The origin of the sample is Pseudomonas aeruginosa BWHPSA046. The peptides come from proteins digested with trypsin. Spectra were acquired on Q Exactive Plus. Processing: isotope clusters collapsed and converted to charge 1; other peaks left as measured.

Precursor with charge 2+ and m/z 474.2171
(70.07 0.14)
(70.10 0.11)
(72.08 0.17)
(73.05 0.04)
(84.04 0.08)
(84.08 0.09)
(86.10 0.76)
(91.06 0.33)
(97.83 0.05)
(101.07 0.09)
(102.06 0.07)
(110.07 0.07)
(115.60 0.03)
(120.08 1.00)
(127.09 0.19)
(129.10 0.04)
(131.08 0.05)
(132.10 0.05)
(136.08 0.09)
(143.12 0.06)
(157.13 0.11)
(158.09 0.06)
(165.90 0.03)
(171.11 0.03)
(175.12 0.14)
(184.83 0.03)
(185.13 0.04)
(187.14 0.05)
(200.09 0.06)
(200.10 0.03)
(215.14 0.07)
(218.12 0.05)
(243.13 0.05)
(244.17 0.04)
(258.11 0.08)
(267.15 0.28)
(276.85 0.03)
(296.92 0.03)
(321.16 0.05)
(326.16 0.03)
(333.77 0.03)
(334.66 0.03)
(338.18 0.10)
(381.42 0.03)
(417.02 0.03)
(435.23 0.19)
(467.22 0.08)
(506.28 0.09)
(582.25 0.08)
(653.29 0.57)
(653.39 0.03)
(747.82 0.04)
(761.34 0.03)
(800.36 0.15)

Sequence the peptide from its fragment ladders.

The precursor's neutral mass is 946.420 Da, given m/z 474.2171 and charge 2+.

y ladder as read from the C-terminus, with water plus a proton (19.018) as the base:
y1 175.12: +156.10 = R
y2 338.18: +163.06 = Y
y3 467.22: +129.04 = E
y4 582.25: +115.03 = D
y5 653.29: +71.04 = A
y6 800.36: +147.07 = F
What is left from the last y ion to MH+: 147.07 = F

The matched peptide is FFADEYR, calculated mass 946.418 Da.

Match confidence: secure
Peak identities:
* 175.12 = y1 +R
* 338.18 = y2 +Y
* 467.22 = y3 +E
* 582.25 = y4 +D
* 653.29 = y5 +A
* 800.36 = y6 +F
* 158.09 = y1-NH3
* 321.16 = y2-NH3
* 267.15 = a2
* 84.04 = immonium E-H2O
* 102.06 = immonium E
* 120.08 = immonium F
* 136.08 = immonium Y